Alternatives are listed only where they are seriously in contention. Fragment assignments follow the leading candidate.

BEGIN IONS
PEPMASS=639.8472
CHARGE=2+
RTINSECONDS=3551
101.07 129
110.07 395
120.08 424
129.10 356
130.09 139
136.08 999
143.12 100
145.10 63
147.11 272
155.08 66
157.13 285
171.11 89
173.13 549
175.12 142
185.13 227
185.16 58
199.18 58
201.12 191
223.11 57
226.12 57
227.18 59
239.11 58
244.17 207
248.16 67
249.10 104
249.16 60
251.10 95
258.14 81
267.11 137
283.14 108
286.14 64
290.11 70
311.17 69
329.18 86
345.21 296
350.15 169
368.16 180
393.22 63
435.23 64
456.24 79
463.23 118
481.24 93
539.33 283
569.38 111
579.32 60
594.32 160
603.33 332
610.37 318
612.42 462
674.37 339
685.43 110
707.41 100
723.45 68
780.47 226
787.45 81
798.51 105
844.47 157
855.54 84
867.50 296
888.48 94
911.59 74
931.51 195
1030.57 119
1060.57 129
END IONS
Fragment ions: y1+ 175.12, y3+ 435.23, y5+ 603.33, y6+ 674.37, y7+ 787.45, y9+ 931.51, b2+ 185.13, b9+ 844.47, y5-CH4SO+ 539.33, y6-CH4SO+ 610.37, y7-CH4SO+ 723.45, y8-CH4SO+ 780.47, y9-CH4SO+ 867.50, y10-CH4SO+ 1030.57, a2+ 157.13, internal SGI 258.14, internal SGIA 329.18, imm Y 136.08
Best candidate: ALYSGIAPAM[+15.9949]LR
Probability correct: 0.99
Alternative assignments: -
Modified residues: oxidation on M10; Formula: C57H95N15O16S; Error: -0.3 ppm; Explained intensity: 39%; Bond coverage: 7 of 11; Taxon: Homo sapiens; Order not fixed by the main ion series: A1-L2, S4-G5, P8-A9, M10-L11

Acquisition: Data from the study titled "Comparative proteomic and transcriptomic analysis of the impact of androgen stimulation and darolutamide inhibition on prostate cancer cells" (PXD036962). The sample was sourced from Homo sapiens. Recorded for this sample: strain: VCaP; material: prostate cancer cell line. Digest: trypsin. Which instrument and fragmentation? Q Exactive Plus and HCD.